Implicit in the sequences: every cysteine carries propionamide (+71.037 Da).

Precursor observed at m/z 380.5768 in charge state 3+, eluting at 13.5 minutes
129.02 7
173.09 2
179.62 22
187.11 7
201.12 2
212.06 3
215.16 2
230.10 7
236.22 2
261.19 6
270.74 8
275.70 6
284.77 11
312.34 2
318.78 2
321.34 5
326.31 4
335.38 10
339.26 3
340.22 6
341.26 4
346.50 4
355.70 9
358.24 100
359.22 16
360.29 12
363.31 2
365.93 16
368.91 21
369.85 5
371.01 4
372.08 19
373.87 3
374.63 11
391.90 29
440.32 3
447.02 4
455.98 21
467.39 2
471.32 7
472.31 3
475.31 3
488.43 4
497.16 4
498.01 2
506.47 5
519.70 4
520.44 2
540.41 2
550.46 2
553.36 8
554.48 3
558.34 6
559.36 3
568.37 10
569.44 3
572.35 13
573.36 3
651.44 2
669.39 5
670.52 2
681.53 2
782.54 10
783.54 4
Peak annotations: 669.39 y6, 335.38 y6^2, 506.47 y9^2 +KDV, 372.08 b3 +KKD, 471.32 b4 +V, 467.39 y4-H2O, 374.63 precursor-H2O^3, 472.31 b4 13C, 670.52 y6 13C
Top candidate: KKDVIAQIPK
Chance of being right: 85%
Mass error: +1.0 ppm
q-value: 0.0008
Neutral mass: 1138.709 Da

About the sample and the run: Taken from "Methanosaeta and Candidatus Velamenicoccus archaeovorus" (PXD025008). Conditions of this sample: run type: fraction series; organism: Methanosaeta and Candidatus Velamenicoccus archaeovorus (enrichment culture); material: cells; medium: methanogenic medium with limonene as carbon source; fraction: gel slice 10. Proteins were digested with trypsin. Fragmentation by CID; spectra measured on LTQ Orbitrap Velos. Fragment m/z values are accurate only to about 0.5.